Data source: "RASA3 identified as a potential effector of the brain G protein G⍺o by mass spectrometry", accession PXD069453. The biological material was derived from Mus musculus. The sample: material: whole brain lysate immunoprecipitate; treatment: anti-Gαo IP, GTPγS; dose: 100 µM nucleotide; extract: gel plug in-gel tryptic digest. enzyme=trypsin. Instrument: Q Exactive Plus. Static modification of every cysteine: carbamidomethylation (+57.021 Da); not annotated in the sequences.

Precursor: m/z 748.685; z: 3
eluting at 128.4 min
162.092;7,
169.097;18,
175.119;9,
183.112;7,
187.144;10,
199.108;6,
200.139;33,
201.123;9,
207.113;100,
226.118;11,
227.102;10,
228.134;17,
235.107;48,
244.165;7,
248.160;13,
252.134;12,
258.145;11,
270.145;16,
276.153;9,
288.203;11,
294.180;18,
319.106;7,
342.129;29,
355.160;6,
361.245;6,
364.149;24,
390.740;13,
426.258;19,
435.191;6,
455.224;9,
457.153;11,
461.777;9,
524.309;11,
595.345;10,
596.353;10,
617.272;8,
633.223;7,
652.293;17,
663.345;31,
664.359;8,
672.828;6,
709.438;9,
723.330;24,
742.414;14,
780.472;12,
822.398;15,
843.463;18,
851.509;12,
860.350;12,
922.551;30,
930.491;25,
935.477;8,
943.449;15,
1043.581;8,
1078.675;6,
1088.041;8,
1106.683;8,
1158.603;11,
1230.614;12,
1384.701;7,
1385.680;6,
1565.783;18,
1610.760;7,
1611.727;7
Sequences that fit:
  NISCAAQDPEDLSTFAYITK | 99%
Mods: only the fixed ones; Elemental formula: C97H150N24O35S; Calculated mass: 2243.0416 Da; Matched intensity: 27%; Bonds covered: 12 of 19; Protein: Ankyrin repeat and sterile alpha motif domain-containing protein 1B (Anks1b, Q8BIZ1); Observed mass: 2243.033 Da; Residues the ladder does not order: N1-I2, S3-A6, Q7-D8, P9-E10, T19-K20
Fragment matches:
162.092;7 <none>,
169.097;18 <none>,
175.119;9 <none>,
183.112;7 <none>,
187.144;10 <none>,
199.108;6 <none>,
200.139;33 <a2>,
201.123;9 <none>,
207.113;100 <none>,
226.118;11 <none>,
227.102;10 <none>,
228.134;17 <b2>,
235.107;48 <none>,
244.165;7 <none>,
248.160;13 <y2>,
252.134;12 <none>,
258.145;11 <none>,
270.145;16 <none>,
276.153;9 <none>,
288.203;11 <none>,
294.180;18 <none>,
319.106;7 <int. SCA>,
342.129;29 <int. DPE>,
355.160;6 <none>,
361.245;6 <y3>,
364.149;24 <none>,
390.740;13 <none>,
426.258;19 <none>,
435.191;6 <none>,
455.224;9 <none>,
457.153;11 <int. DPED>,
461.777;9 <none>,
524.309;11 <y4>,
595.345;10 <y5>,
596.353;10 <none>,
617.272;8 <b6>,
633.223;7 <none>,
652.293;17 <none>,
663.345;31 <none>,
664.359;8 <none>,
672.828;6 <none>,
709.438;9 <none>,
723.330;24 <none>,
742.414;14 <y6>,
780.472;12 <none>,
822.398;15 <none>,
843.463;18 <y7>,
851.509;12 <none>,
860.350;12 <b8>,
922.551;30 <none>,
930.491;25 <y8>,
935.477;8 <none>,
943.449;15 <none>,
1043.581;8 <y9>,
1078.675;6 <none>,
1088.041;8 <none>,
1106.683;8 <none>,
1158.603;11 <y10>,
1230.614;12 <none>,
1384.701;7 <y12>,
1385.680;6 <none>,
1565.783;18 <none>,
1610.760;7 <y14-NH3>,
1611.727;7 <none>
Likely interfering peptide: SFEAPATINSASLHPEKEFLVAGGEDFK/4 at m/z 748.62, with b2 235.11, y2 294.18, b3 364.15, b4 435.19, y6 652.29, y7 723.33, y8 822.40, y14 1565.78